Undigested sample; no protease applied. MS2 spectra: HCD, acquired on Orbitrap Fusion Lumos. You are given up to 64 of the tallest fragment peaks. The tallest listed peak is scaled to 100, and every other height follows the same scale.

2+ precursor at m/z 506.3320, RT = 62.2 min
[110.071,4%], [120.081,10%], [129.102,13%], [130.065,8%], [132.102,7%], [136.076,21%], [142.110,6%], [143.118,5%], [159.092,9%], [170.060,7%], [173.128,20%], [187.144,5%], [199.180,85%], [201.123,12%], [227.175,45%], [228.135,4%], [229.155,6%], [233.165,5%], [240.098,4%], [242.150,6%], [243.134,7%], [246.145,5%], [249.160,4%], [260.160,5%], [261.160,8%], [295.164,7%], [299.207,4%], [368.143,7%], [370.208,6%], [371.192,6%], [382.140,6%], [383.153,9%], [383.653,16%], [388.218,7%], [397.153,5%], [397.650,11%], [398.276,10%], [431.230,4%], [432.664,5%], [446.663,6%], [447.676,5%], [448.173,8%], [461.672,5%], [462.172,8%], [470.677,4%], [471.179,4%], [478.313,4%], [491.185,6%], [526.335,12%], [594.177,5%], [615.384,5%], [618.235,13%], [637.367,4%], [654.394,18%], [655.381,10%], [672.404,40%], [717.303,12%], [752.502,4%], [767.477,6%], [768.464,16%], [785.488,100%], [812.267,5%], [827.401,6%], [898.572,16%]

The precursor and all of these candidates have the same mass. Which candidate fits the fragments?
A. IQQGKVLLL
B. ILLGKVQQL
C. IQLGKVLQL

ILLGKVQQL, choice B. Matched b and y ion counts: 6 for A, 9 for B and 5 for C.

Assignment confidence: 0.99
Fragment annotation:
132.102: y1
199.180: a2
227.175: b2
228.135: int(VQ)
242.150: y2-H2O
243.134: y2-NH3
260.160: y2
299.207: int(LGK)
370.208: y3-H2O
371.192: y3-NH3
388.218: y3
398.276: int(LGKV)
615.384: y5
655.381: y6-NH3
672.404: y6
752.502: b7
768.464: y7-NH3
785.488: y7
898.572: y8